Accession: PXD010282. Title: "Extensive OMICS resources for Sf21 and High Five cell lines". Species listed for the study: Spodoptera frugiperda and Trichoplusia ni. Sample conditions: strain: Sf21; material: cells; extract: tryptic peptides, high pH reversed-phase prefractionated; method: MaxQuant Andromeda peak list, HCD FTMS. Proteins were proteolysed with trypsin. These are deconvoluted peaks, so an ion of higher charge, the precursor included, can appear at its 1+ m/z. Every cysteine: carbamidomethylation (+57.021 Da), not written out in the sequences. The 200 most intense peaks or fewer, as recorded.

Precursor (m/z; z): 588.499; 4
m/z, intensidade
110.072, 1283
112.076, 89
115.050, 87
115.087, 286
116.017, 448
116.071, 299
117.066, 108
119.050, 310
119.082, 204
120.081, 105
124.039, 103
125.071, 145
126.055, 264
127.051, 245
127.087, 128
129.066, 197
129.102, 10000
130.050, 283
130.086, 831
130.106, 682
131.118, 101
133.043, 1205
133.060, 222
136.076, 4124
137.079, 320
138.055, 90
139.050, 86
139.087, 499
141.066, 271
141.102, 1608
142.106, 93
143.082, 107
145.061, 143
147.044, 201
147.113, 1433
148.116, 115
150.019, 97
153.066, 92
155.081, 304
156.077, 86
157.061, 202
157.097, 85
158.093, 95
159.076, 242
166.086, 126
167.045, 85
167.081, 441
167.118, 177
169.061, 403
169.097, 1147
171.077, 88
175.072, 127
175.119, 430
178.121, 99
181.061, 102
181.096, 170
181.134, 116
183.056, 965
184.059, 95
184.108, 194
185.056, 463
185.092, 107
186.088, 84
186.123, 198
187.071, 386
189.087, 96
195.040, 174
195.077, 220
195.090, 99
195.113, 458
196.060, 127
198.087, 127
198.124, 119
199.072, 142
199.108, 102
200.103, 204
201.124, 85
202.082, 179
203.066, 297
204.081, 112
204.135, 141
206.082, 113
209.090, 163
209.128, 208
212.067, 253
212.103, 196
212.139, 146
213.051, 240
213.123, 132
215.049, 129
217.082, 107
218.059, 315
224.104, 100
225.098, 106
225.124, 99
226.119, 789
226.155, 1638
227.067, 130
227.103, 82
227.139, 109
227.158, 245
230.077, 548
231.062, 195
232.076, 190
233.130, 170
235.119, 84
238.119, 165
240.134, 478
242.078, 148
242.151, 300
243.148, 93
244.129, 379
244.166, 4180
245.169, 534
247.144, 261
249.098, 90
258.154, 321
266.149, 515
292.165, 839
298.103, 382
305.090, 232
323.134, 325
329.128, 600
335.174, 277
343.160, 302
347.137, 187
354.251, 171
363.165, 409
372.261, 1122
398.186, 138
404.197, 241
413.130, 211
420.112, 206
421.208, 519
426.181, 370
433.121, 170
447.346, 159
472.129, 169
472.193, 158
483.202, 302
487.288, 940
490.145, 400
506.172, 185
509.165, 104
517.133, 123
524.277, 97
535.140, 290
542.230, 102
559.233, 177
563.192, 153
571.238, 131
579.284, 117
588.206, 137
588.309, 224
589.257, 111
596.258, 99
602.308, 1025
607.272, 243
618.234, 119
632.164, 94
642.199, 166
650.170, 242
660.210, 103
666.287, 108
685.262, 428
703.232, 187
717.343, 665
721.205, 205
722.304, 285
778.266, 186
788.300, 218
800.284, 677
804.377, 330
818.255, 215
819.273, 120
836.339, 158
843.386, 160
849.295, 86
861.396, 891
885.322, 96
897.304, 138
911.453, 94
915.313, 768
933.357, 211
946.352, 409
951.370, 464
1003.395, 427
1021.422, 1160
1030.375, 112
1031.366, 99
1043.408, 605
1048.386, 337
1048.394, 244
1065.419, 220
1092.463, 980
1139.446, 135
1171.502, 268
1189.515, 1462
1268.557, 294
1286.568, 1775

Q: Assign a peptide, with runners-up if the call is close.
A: YKEGEDNDNPPACGSDDDKPK - secure

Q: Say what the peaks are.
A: y1 +K 147.113, y2 +P 244.166, y3 +K 372.261, y4 +D 487.288, y6 +DD 717.343, y7 +S 804.377, y8 +G 861.396, y9 +C 1021.422, y10 +A 1092.463, y11 +P 1189.515, y12 +P 1286.568, b2 +YK 292.165, b3 +E 421.208, b5 +GE 607.272, b6 +D 722.304, b7 +N 836.339, b8 +D 951.370, b9 +N 1065.419, y1-H2O 129.102, y1-NH3 130.086, y2-H2O 226.155, y2-NH3 227.139, y3-H2O 354.251, y3-NH3++ 178.121, y8-H2O 843.386, y11-H2O 1171.502, y12-H2O 1268.557, b8-H2O 933.357, b9-NH3 1048.386, internal-PPA 266.149, internal-CGS 305.090, internal-PAC 329.128, internal-PPAC 426.181, internal-SDDD 433.121, internal-PPACG 483.202, internal-PACGSD 588.206, Imm-C(cam) 133.043, Imm-Y 136.076, y1-H2O 13C 130.106, Imm-Y 13C 137.079, y1 13C 148.116, y2 13C 245.169

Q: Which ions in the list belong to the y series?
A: y1, y2, y3, y4, y6, y7, y8, y9, y10, y11 and y12.

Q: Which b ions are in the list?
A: b2, b3, b5, b6, b7, b8 and b9.